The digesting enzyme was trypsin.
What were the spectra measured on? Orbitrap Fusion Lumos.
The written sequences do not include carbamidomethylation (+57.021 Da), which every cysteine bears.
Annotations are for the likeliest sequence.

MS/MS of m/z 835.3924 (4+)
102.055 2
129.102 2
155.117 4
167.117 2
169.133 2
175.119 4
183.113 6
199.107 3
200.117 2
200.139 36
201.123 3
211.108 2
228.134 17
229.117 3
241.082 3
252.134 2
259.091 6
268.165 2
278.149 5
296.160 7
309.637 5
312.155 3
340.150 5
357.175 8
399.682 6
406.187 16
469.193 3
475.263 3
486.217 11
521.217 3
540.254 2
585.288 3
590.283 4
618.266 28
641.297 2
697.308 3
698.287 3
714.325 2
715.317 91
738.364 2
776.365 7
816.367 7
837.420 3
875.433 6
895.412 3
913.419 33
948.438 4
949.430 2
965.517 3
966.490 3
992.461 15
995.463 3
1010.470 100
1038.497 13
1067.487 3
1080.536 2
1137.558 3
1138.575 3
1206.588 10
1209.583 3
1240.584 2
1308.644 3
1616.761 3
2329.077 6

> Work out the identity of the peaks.
102.055	immonium E
175.119	y1
199.107	int(TP)
200.139	a2
201.123	int(EV-CO)
211.108	b2-NH3
228.134	b2
229.117	int(EV)
241.082	int(EE-H2O)
259.091	int(EE)
278.149	int(PPT-H2O)
296.160	int(PPT)
309.637	y5++
340.150	b3-NH3
357.175	b3
399.682	y7-H2O++
406.187	y3
469.193	b4-NH3
486.217	b4
521.217	y4
540.254	int(PGTHF)
585.288	b5
618.266	y5
697.308	b6-NH3
698.287	y6-NH3
714.325	b6
715.317	y6
816.367	y7
895.412	y8-H2O
913.419	y8
992.461	y9-H2O
1010.470	y9
1206.588	y11
2329.077	b20

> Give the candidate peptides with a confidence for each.
NLEEVEFCVEDKPGTHFTPVPPTPPDACR
Confidence: confident

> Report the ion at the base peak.
That's y9 at m/z 1010.470, in other words the last 9 residues (PPTPPDACR), charge 1+.

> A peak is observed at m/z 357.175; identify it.
That peak, m/z 357.175, is b3: the first 3 residues (NLE), charge 1+.